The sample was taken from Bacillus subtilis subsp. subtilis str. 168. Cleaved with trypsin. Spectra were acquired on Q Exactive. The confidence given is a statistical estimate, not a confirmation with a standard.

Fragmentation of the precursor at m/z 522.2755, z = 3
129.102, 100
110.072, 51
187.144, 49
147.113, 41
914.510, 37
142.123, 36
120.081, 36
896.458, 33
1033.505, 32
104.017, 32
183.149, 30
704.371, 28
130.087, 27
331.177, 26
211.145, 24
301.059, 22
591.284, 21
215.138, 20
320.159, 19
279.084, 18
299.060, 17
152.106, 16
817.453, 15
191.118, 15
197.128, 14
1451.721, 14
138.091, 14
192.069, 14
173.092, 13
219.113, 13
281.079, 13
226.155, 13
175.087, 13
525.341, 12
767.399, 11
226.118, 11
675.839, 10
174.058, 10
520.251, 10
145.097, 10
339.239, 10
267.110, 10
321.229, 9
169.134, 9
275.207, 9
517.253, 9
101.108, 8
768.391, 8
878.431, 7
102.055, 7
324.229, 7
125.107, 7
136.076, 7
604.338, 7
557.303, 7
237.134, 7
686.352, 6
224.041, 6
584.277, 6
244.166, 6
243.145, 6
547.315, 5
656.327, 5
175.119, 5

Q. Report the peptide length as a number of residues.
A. The peptide is 13 residues long.

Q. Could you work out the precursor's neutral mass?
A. In daltons, 1563.805, from (m/z − 1.00728) × 3.

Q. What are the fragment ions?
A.
147.11: y1 +K
275.21: y2 +K
604.34: y5 +SQN
767.40: y6 +Y
896.46: y7 +E
1033.51: y8 +H
517.25: y8++
675.84: y11++ +AFV
1451.72: y12 +T
215.14: b2 +LT
129.10: y1-H2O
130.09: y1-NH3
878.43: y7-H2O
197.13: b2-H2O
187.14: a2
320.16: int(TAF)
101.11: immonium K
102.06: immonium E
110.07: immonium H
120.08: immonium F
136.08: immonium Y

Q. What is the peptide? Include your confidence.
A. LTAFVHEYSQNKK
Reliability: 0.99

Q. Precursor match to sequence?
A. +0.1 ppm, based on a calculated m/z of 522.2755.

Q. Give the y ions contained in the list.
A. y1, y2, y5, y6, y7, y8, y11 and y12.

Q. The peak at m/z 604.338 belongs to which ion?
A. The peak at m/z 604.338 is the ion y5, which here means the last 5 residues (SQNKK), charge 1+.